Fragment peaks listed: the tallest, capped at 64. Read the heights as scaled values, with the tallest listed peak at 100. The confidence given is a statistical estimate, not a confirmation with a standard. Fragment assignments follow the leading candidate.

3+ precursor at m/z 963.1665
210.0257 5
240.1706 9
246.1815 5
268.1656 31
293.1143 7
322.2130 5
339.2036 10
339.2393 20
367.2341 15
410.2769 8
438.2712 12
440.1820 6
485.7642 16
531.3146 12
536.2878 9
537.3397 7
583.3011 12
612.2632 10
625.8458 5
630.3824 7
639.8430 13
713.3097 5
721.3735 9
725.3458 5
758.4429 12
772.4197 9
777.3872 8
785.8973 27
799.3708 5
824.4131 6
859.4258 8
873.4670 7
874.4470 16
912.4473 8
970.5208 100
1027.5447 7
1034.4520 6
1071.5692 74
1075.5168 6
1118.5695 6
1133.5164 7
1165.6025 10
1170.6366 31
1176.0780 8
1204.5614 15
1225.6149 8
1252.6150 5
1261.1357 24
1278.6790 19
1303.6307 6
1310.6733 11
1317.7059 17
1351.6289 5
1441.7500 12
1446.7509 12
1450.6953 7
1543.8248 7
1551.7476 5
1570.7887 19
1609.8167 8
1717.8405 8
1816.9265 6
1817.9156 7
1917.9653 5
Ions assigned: y2 +VK (246.1815), y5 +GDI (531.3146), y6 +V (630.3824), y7 +Q (758.4429), y8 +D (873.4670), y9 +P (970.5208), y9^2+ (485.7642), y10 +T (1071.5692), y10^2+ (536.2878), y11 +V (1170.6366), y12 +F (1317.7059), y13 +E (1446.7509), y14 +Y (1609.8167), y19^2+ (1118.5695), y20^2+ +D (1176.0780), y21^2+ +V (1225.6149), y22^2+ +A (1261.1357), y23^2+ +V (1310.6733), b3 +GPL (268.1656), b4 +V (367.2341), b5 +A (438.2712), b6 +V (537.3397), b11 (1165.6025), b11^2+ (583.3011), b12 +L (1278.6790), b12^2+ (639.8430), b13 +Y (1441.7500), b13^2+ (721.3735), b14 +E (1570.7887), b14^2+ (785.8973), b15 +F (1717.8405), b15^2+ (859.4258), b16 +V (1816.9265), b17 +T (1917.9653), y22-NH3^2+ (1252.6150), b14-NH3^2+ (777.3872), a3 (240.1706), a4 (339.2393), a5 (410.2769), internal-YE (293.1143), internal-YEF (440.1820), internal-PDQVGD (612.2632), b16 isotope (1817.9156)
Candidates, best first:
1) GPLVAVDDRNQLYEFVTPDQVGDIVK (99%)
Calculated mass: 2886.4763 Da | Error: +0.5 ppm | Bonds covered: 17 of 25 | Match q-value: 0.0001 | Protein: Hydrogenase subunit (hoxF, P74024) | Protein positions: 69-94 | Measured neutral mass: 2886.478 Da | Residues whose order the peaks leave open: G1-L3, D8-Q11, G22-I24, V25-K26

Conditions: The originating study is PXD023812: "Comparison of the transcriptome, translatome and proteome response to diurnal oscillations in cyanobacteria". Sample source (organism): Synechocystis sp. PCC 6803 substr. GT-I. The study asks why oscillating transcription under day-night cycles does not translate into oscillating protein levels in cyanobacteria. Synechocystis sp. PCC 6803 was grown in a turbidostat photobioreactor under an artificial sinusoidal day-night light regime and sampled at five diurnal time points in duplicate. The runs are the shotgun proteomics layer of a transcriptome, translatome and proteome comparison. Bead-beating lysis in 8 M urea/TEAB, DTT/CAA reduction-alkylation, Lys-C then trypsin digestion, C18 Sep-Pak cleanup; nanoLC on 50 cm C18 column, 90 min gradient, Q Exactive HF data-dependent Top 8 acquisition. Sample details: strain: PCC 6803 substrain GT-I; material: cells; medium: BG-11; setting: turbidostat photobioreactor, artificial day-night light regime, 7% CO2. Digestion protease: trypsin. MS2 spectra: HCD, acquired on Q Exactive HF.